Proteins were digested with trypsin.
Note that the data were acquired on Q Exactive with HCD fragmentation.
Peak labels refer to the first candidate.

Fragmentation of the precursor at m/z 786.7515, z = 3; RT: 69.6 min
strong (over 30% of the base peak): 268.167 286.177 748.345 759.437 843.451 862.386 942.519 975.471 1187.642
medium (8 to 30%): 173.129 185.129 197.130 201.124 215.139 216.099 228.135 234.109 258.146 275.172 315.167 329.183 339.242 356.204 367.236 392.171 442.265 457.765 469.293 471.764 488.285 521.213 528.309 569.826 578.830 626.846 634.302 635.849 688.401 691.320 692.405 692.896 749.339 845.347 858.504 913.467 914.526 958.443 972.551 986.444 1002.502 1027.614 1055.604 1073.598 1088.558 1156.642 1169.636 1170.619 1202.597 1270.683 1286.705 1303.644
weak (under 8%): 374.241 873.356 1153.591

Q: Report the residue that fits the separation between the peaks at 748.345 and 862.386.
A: Here the gap is 114.041, a match for asparagine (N) with its residue mass of 114.043.

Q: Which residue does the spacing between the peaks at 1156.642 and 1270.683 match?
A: The distance between the peaks is 114.041, which fits the residue mass of asparagine (N), 114.043.

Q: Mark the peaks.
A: {"392.17": "y3", "521.21": "y4", "634.30": "y5", "691.32": "y6", "748.35": "y7", "862.39": "y8", "975.47": "y9", "1088.56": "y10", "1202.60": "y11", "1303.64": "y12", "356.20": "b4", "469.29": "b5", "843.45": "b9", "942.52": "b10", "471.76": "b10 2+", "1055.60": "b11", "528.31": "b11 2+", "1156.64": "b12", "578.83": "b12 2+", "1270.68": "b13", "635.85": "b13 2+", "692.41": "b14 2+", "845.35": "y8-NH3", "958.44": "y9-NH3", "569.83": "b12-H2O 2+", "626.85": "b13-H2O 2+", "914.53": "a10", "1027.61": "a11", "197.13": "internal IT-H2O", "215.14": "internal IT", "216.10": "internal TN", "228.14": "internal NI", "268.17": "internal LPG", "329.18": "internal ITN", "442.27": "internal ITNI"}

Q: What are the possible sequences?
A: AAGRLPGYGVITNIINGGLEC[Carbamidomethyl]GR
Conf.: 0.99
Alternatives: -

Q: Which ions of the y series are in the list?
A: y3, y4, y5, y6, y7, y8, y9, y10, y11 and y12.

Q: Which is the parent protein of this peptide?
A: Basic endochitinase B (CHI-B, P19171, Arabidopsis thaliana), residues 268 to 290; the same sequence is also encoded elsewhere (other genes: 2).